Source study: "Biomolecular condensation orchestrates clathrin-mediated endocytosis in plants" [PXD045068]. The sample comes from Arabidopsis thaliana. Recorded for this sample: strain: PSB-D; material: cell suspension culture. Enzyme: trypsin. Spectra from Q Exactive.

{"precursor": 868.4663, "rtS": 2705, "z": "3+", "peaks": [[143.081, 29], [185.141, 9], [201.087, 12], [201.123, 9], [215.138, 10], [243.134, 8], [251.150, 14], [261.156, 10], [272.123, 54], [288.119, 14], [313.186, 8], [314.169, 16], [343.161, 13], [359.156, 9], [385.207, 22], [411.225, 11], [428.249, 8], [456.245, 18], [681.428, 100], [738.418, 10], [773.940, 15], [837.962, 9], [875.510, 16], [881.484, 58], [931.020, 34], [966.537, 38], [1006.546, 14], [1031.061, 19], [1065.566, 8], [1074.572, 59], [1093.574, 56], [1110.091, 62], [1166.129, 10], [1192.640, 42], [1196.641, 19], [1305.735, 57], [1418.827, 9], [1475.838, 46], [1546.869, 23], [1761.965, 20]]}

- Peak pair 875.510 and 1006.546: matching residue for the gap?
  The residue matching the gap of 131.036 is methionine (M), residue mass 131.040.

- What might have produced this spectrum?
  AAELASEAVSQAGILVSMGHPPLLNK
Posterior probability: 99%

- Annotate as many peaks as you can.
  681.428 [y6] | 1110.091 [y22 2+] | 1074.572 [y21 2+] | 881.484 [y17 2+] | 1305.735 [y12] | 1093.574 [y10] | 272.123 [b3] | 1475.838 [y14] | 1192.640 [y11] | 966.537 [y19 2+] | 931.020 [y18 2+] | 143.081 [b2] | 1546.869 [y15] | 385.207 [b4] | 1761.965 [y17] | 1031.061 [y20 2+] | 456.245 [b5] | 875.510 [y8] | 314.169 [AEL internal] | 773.940 [y15 2+] | 1006.546 [y9] | 288.119 [ASE internal] | 201.087 [AE internal] | 261.156 [y2] | 215.138 [EL-CO internal] | 738.418 [y14 2+] | 837.962 [y16 2+] | 359.156 [ASEA internal] | 1418.827 [y13] | 243.134 [EL internal] | 428.249 [a5] | 1065.566 [y21-H2O 2+]

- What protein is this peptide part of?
  Protein SWOLLEN 1 (SWO1, F4JP43), residues 1436 to 1461 (not unique: other genes encoding it, 5).

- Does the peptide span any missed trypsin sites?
  There are none.